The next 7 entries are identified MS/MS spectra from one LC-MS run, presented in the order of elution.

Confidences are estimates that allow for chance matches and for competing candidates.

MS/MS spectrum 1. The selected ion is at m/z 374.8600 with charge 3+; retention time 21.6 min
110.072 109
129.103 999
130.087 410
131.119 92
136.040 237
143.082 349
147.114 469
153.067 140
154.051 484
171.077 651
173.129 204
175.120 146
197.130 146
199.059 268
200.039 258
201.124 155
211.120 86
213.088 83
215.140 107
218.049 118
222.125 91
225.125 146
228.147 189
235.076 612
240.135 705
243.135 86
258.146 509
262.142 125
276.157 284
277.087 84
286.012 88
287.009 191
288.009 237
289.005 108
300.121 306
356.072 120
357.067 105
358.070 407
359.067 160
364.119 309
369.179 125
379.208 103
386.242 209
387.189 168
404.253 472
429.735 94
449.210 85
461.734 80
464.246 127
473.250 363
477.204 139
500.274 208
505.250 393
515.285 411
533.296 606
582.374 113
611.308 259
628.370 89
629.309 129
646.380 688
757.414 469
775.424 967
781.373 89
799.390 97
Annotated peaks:
147.114,y1
276.157,y2
404.253,y3
533.296,y4
646.380,y5
775.424,y6
461.734,y7++
505.250,y8++
201.124,b2
477.204,b4
129.103,y1-H2O
130.087,y1-NH3
258.146,y2-H2O
386.242,y3-H2O
515.285,y4-H2O
628.370,y5-H2O
757.414,y6-H2O
379.208,y6-H2O++
429.735,y7-CH4SO++
473.250,y8-CH4SO++
173.129,a2
449.210,a4
215.140,internal-EI-CO
225.125,internal-EI-H2O
235.076,internal-SM(ox)
243.135,internal-EI
277.087,internal-M(ox)E
364.119,internal-SM(ox)E
369.179,internal-EKE-H2O
387.189,internal-EKE
500.274,internal-EIEK
Possible sequences:
1. LSM(ox)EIEKEK, 90%
Bond coverage: 8 of 8
From protein: Merlin (NF2, P35240)
Species: Homo sapiens

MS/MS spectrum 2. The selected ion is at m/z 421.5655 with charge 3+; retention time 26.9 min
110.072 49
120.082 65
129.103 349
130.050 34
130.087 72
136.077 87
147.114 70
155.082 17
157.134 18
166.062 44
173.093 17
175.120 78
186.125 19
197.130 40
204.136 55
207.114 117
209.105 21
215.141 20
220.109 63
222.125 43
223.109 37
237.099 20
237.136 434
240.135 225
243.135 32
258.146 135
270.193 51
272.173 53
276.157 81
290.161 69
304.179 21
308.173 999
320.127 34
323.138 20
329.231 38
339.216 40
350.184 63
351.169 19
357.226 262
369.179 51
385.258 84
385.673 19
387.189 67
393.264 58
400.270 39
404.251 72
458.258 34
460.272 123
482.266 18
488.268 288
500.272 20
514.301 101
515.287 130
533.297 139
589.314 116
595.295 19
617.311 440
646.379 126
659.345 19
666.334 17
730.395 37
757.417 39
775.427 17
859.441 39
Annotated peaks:
147.114,y1
276.157,y2
404.251,y3
533.297,y4
646.379,y5
775.427,y6
270.193,b2
357.226,b3
488.268,b4
617.311,b5
730.395,b6
859.441,b7
129.103,y1-H2O
130.087,y1-NH3
258.146,y2-H2O
515.287,y4-H2O
757.417,y6-H2O
339.216,b3-H2O
329.231,a3
460.272,a4
589.314,a5
369.179,internal-EKE-H2O
387.189,internal-EKE
500.272,internal-EIEK
Possible sequences:
1. RLSMEIEKEK, 99%
Bond coverage: 8 of 9
From protein: Merlin (NF2, P35240)
Species: Homo sapiens

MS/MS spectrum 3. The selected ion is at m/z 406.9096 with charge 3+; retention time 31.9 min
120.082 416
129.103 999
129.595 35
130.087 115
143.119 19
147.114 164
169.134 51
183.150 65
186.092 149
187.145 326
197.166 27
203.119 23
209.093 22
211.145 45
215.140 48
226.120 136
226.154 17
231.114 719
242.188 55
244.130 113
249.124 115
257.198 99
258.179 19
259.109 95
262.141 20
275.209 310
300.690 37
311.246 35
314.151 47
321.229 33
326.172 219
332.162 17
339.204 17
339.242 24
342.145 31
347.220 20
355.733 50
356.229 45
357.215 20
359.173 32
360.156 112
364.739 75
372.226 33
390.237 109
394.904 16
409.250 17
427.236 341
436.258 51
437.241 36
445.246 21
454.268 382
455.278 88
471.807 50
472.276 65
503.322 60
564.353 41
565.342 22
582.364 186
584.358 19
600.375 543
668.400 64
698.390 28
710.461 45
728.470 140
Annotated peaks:
147.114,y1
275.209,y2
390.237,y3
503.322,y4
600.375,y5
300.690,y5++
728.470,y6
364.739,y6++
471.807,y8++
129.103,y1-H2O
130.087,y1-NH3
257.198,y2-H2O
129.595,y2-NH3++
372.226,y3-H2O
582.364,y5-H2O
710.461,y6-H2O
355.733,y6-H2O++
356.229,y6-NH3++
259.109,b2-H2O
360.156,b3-H2O
698.390,b6-H2O
249.124,a2
326.172,internal-PLD
339.242,internal-IKP
357.215,internal-LDK
454.268,internal-KPLD
120.082,imm F
Possible sequences:
1. EFTIKPLDKK, 99%
Bond coverage: 7 of 9
From protein: Merlin (NF2, P35240)
Species: Homo sapiens

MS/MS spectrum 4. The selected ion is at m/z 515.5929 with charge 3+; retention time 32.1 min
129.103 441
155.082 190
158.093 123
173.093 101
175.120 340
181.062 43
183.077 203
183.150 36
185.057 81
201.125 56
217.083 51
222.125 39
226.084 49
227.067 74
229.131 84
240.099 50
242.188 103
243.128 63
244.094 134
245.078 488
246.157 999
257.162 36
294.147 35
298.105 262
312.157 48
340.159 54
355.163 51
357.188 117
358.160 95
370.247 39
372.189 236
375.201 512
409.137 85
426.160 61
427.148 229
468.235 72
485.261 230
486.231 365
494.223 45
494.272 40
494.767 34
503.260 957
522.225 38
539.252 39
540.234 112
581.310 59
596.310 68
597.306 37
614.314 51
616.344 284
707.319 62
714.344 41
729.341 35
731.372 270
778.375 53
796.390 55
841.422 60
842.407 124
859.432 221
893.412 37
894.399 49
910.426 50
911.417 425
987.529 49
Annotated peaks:
175.120,y1
246.157,y2
375.201,y3
503.260,y4
616.344,y5
731.372,y6
859.432,y7
987.529,y8
494.272,y8++
158.093,y1-NH3
229.131,y2-NH3
357.188,y3-H2O
486.231,y4-NH3
243.128,y4-H2O++
714.344,y6-NH3
841.422,y7-H2O
842.407,y7-NH3
485.261,y8-H2O++
183.077,b2-H2O
298.105,b3-H2O
427.148,b4-H2O
540.234,b5-H2O
796.390,b7-H2O
911.417,b8-H2O
173.093,a2
217.083,internal-DQ(deam)-CO
242.188,internal-LK
244.094,internal-QD
245.078,internal-DQ(deam)
257.162,internal-KQ
370.247,internal-LKQ
372.189,internal-KQD
Possible sequences:
1. EADQ(deam)LKQDLQEAR, 95%
Bond coverage: 8 of 12
From protein: Merlin (NF2, P35240)
Species: Homo sapiens

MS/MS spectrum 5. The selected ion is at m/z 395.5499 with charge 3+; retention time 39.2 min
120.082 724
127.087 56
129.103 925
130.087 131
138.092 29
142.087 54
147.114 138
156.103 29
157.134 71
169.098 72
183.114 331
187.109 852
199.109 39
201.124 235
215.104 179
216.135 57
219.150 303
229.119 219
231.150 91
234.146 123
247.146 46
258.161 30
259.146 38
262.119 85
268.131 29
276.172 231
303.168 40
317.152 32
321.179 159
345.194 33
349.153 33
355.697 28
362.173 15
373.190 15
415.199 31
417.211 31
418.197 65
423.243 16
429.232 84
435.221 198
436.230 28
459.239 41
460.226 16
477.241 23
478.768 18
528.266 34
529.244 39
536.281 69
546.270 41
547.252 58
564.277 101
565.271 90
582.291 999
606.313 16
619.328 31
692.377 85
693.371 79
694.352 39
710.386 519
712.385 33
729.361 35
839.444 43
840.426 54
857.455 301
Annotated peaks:
147.114,y1
234.146,y2
321.179,y3
435.221,y4
582.291,y5
710.386,y6
355.697,y6++
857.455,y7
429.232,y7++
478.768,y8++
536.281,y9++
229.119,b2
129.103,y1-H2O
130.087,y1-NH3
216.135,y2-H2O
303.168,y3-H2O
417.211,y4-H2O
418.197,y4-NH3
564.277,y5-H2O
692.377,y6-H2O
839.444,y7-H2O
840.426,y7-NH3
201.124,a2
187.109,internal-DV-CO
215.104,internal-DV
219.150,internal-VF-CO
247.146,internal-VF
262.119,internal-FN
276.172,internal-FK
349.153,internal-FNS
362.173,internal-DVF
423.243,internal-FKF
120.082,imm F
Possible sequences:
1. IDVFKFNSSK, 99%
Bond coverage: 9 of 9
From protein: Merlin (NF2, P35240)
Species: Homo sapiens

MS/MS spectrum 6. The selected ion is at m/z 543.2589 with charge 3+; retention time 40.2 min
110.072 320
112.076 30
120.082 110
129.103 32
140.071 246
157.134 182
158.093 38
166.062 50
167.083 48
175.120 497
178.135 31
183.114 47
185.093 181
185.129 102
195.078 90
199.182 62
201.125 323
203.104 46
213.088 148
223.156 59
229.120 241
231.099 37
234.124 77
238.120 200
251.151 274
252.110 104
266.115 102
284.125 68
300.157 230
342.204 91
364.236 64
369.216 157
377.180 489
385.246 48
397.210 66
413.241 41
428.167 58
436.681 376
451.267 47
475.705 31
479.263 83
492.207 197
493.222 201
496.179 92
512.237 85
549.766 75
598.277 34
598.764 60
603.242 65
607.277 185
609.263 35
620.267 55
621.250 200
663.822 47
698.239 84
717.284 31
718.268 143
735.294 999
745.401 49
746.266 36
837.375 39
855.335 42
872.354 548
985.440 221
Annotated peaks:
175.120,y1
377.180,y3
492.207,y4
621.250,y5
735.294,y6
872.354,y7
436.681,y7++
985.440,y8
493.222,y8++
549.766,y9++
607.277,y10++
663.822,y11++
231.099,b2
158.093,y1-NH3
603.242,y5-H2O
717.284,y6-H2O
718.268,y6-NH3
855.335,y7-NH3
428.167,y7-NH3++
598.277,y10-H2O++
598.764,y10-NH3++
213.088,b2-H2O
284.125,b3-H2O
397.210,b4-H2O
512.237,b5-H2O
203.104,a2
157.134,internal-AL-CO
185.129,internal-AL
201.125,internal-LD-CO
223.156,internal-LH-CO
229.120,internal-LD
251.151,internal-LH
252.110,internal-HN
300.157,internal-ALD
342.204,internal-LDI
364.236,internal-ILH
413.241,internal-ALDI
479.263,internal-DILH
496.179,internal-HNEN(deam)
110.072,imm H
Possible sequences:
1. ETALDILHNEN(deam)SDR, 99%
Bond coverage: 11 of 13
From protein: Merlin (NF2, P35240)
Species: Homo sapiens

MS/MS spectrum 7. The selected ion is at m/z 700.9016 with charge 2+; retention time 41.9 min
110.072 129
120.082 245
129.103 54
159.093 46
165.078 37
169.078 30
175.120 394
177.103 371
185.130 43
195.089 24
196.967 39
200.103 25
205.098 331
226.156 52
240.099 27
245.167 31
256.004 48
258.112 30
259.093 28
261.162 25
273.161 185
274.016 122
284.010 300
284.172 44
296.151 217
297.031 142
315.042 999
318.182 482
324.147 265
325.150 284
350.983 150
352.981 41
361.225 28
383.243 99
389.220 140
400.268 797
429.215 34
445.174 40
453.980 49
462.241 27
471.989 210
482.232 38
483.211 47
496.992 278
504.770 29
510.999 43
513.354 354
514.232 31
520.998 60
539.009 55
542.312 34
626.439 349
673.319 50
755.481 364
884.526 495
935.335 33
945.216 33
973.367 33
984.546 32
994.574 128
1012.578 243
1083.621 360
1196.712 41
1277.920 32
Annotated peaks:
175.120,y1
400.268,y3
513.354,y4
626.439,y5
755.481,y6
884.526,y7
1012.578,y8
1083.621,y9
542.312,y9++
1196.712,y10
205.098,b2
318.182,b3
389.220,b4
383.243,y3-NH3
994.574,y8-H2O
177.103,a2
361.225,a4
185.130,internal-LA
200.103,internal-AQ
226.156,internal-PK
240.099,internal-QE-H2O
258.112,internal-QE
259.093,internal-EE
261.162,internal-FL
120.082,imm F
Possible sequences:
1. GFLAQEELLPKR, 99%
Bond coverage: 9 of 11
From protein: Merlin (NF2, P35240)
Species: Homo sapiens

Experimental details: In terms of species, the sample is from Homo sapiens. The peptides come from proteins digested with trypsin. Fragmentation technique: HCD.